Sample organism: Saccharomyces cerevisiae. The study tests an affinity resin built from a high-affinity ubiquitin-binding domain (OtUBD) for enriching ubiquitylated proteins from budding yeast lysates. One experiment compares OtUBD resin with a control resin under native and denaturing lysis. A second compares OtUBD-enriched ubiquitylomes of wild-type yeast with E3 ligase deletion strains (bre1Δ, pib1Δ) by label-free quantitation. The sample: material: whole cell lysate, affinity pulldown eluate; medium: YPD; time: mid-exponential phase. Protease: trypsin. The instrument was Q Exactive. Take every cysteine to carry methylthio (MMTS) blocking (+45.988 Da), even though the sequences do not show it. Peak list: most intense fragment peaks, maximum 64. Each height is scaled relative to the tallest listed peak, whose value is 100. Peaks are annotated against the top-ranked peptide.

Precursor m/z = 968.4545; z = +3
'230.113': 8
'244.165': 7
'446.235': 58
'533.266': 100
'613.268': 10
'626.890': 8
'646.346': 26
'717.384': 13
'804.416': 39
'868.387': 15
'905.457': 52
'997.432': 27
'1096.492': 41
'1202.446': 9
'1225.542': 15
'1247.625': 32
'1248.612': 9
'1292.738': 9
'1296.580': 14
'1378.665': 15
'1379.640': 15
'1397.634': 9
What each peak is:
ion	m/z
internal-TQ	230.113
y4	446.235
y5	533.266
b11²⁺	613.268
y6	646.346
y7	717.384
y8	804.416
b8	868.387
y9	905.457
b9	997.432
b10	1096.492
b11	1225.542
y12	1247.625
b12	1296.580
y13	1378.665
b13-H2O	1379.640
b13	1397.634
Proposed sequence: RADQGPQDEVEATQMNDLTSAISPSSR
Confidence: very high
Modifications: none
Calculated mass: 2902.3363 Da
Error: +1.9 ppm
Matched intensity: 92%
Cleavages seen: 14 of 26
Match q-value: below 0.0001
Protein: General amino acid permease AGP1 (AGP1, P25376)
Protein's organism: Saccharomyces cerevisiae
Neutral mass: 2902.342 Da
Residues the ladder does not order: R1-D8, N16-L18, P24-R27